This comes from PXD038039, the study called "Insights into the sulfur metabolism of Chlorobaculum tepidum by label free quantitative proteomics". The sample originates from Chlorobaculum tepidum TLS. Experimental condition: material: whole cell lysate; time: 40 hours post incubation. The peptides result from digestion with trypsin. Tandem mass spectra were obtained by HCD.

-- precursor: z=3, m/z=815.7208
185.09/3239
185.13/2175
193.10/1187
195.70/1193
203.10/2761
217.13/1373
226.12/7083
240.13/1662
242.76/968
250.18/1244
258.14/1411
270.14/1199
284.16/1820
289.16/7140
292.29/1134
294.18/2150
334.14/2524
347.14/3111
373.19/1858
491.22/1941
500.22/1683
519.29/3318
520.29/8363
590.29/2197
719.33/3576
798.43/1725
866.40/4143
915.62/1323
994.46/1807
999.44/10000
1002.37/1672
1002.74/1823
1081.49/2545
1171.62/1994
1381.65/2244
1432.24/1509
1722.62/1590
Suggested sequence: TTVGGYVEKETAGASQFEVSDNR
Reliability: 90%
Chemical formula: C103H161N29O40
Intensity explained: 37%
Cleavages seen: 9 of 22
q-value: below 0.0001
Protein match: ThiH protein (thiH, Q8KEJ2)
Residues whose order the peaks leave open: V3-E10, T11-A14, S20-D21, N22-R23
Labelled peaks: b2-H2O (185.09); b2 (203.10); internal-TVG-H2O (240.13); internal-TVG (258.14); b3-H2O (284.16); y2 (289.16); y4 (491.22); y5 (590.29); y6 (719.33); y7 (866.40); y8 (994.46); y9 (1081.49); y13 (1381.65)